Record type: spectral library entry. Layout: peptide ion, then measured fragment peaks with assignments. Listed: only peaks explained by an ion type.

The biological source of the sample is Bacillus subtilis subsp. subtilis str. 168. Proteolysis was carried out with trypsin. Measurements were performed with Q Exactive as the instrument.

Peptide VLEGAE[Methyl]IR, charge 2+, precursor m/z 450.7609
185.165,100 (a2);
688.363,60 (y6);
559.319,35 (y5);
213.160,32 (b2);
175.119,22 (y1);
801.450,17 (y7);
215.139,10 (int(LE-CO));
670.349,5 (y6-H2O);
243.133,5 (int(LE));
158.092,4 (y1-NH3);
288.204,3 (y2);
272.126,3 (int(GAE[Methyl]));
431.258,2 (y3);
271.177,2 (y2-NH3)
Confidence: strong